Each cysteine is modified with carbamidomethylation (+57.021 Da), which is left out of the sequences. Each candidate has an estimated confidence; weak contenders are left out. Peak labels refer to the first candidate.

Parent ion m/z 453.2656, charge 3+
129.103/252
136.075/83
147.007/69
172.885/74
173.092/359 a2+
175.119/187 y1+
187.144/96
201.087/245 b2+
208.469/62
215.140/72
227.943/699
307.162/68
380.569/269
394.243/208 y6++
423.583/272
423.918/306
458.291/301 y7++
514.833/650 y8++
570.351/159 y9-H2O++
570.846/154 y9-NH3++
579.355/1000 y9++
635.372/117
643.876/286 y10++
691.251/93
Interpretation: AEELKTELLRR, confident, 99%
Calculated mass: 1356.7725 Da | Source protein: STAM-binding protein (Stambp, Q9CQ26) | Precursor neutral mass: 1356.775 Da | Stretches of unproven order: T6-R10

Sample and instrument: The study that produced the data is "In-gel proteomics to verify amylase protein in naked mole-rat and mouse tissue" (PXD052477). Species listed for the study: Mus musculus and Heterocephalus glaber. Conditions of this sample: extract: in-gel tryptic digest. Protease: trypsin. MS/MS on Orbitrap Exploris 480, fragmentation by HCD.